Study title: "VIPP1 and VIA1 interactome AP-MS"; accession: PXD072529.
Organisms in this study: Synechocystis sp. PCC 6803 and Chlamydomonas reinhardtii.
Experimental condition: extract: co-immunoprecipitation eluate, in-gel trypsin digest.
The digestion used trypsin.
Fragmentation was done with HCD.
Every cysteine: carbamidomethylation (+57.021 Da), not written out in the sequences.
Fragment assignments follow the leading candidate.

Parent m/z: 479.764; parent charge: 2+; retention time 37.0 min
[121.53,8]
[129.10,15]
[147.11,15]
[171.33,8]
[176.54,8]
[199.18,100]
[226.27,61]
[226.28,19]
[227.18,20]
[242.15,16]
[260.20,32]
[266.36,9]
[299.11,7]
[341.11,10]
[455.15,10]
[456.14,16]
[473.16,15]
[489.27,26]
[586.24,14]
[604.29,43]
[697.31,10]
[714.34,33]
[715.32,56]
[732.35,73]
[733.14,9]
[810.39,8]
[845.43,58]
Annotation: 129.10 is y1-H2O; 147.11 is y1; 199.18 is a2; 227.18 is b2; 242.15 is LQ internal; 260.20 is y2; 473.16 is QDND internal; 489.27 is y4; 604.29 is y5; 714.34 is y6-H2O; 715.32 is y6-NH3; 732.35 is y6; 845.43 is y7
Candidate sequences:
1. ILQDNDLK, 0.99
Mods: none | Calculated monoisotopic mass: 957.5131 Da | Explained intensity: 72% | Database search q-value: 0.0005 | Protein's organism: Chlamydomonas reinhardtii | Precursor neutral mass: 957.513 Da | Residues the ladder does not order: N5-D6